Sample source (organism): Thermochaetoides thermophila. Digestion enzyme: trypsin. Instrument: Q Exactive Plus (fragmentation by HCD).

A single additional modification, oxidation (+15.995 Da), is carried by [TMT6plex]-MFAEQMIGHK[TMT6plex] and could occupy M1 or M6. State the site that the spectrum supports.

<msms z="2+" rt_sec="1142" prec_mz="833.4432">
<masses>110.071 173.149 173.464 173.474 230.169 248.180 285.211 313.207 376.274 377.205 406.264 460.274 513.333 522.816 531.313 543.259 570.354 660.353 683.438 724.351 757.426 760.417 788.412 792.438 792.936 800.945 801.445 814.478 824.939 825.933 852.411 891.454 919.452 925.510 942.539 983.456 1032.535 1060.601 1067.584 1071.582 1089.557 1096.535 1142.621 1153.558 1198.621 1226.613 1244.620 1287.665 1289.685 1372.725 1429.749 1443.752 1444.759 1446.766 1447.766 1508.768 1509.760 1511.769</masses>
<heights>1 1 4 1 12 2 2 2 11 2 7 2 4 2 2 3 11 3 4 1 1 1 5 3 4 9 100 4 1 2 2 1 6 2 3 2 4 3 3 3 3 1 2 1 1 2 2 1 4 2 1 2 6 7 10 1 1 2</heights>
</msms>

The evidence from y5 at 814.478, y7 at 1071.582 and y9 at 1289.685 fits M1 and not M6. [TMT6plex]-M[Oxidation]FAEQMIGHK[TMT6plex], modified at M1.

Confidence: 99%
Assigned peaks: 110.071 (imm H), 230.169 (tag ion), 376.274 (y1), 377.205 (b1), 460.274 (b2-CH4SO), 513.333 (y2), 531.313 (b3-CH4SO), 570.354 (y3), 660.353 (b4-CH4SO), 683.438 (y4), 724.351 (b4), 788.412 (b5-CH4SO), 801.445 (p-CH4SO++), 814.478 (y5), 824.939 (p-NH3++), 852.411 (b5), 919.452 (b6-CH4SO), 925.510 (y6-NH3), 942.539 (y6), 983.456 (b6), 1032.535 (b7-CH4SO), 1071.582 (y7), 1089.557 (b8-CH4SO), 1096.535 (b7), 1142.621 (y8), 1153.558 (b8), 1226.613 (b9-CH4SO), 1289.685 (y9)